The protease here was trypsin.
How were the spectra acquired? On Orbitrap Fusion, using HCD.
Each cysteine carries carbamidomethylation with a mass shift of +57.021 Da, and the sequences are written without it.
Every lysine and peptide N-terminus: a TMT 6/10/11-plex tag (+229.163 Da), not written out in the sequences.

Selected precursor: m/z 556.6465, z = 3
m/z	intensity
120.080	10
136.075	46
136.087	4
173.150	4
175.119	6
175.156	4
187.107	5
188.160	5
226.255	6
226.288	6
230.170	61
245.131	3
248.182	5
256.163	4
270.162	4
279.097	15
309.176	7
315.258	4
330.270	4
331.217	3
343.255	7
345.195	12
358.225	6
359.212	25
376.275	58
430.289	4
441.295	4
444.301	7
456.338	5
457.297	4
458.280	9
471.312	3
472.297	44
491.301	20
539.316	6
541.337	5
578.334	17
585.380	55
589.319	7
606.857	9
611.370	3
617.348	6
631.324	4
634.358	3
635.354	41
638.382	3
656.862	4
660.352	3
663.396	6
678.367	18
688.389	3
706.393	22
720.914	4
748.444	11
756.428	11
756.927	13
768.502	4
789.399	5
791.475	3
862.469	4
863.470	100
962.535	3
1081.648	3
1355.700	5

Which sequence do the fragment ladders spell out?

In neutral form, the 3+ precursor at m/z 556.6465 has a mass of 1666.918 Da.

y series (read from the C-terminus; start 19.018, water plus a proton):
y1 376.275: +357.257 = K(+229.16)
y2 491.301: +115.026 = D
y3 578.334: +87.033 = S
y4 635.354: +57.020 = G
y5 706.393: +71.039 = A
Intact peptide (MH+) less the final y ion: 961.53 = residues not identified by this step

b series read N-terminus first; origin at a proton (1.007):
b1 359.212: +358.205 = E with the terminal +229.16
b2 472.297: +113.085 = L/I
b3 585.380: +113.083 = L/I
b4 748.444: +163.064 = Y
b5 863.470: +115.026 = D
b6 962.535: +99.065 = V

The sequence assigned to this spectrum is ELLYDVAGSDK, and its computed mass is 1666.918 Da. Caveat: nothing in these steps tells L from I.

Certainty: near certain
Annotated peaks:
136.075: Y immonium
230.170: tag ion
279.097: internal YD
309.176: y4-H2O++
331.217: a1
359.212: b1
376.275: y1
444.301: a2
472.297: b2
491.301: y2
578.334: y3
585.380: b3
617.348: y4-H2O
635.354: y4
706.393: y5
748.444: b4
863.470: b5
962.535: b6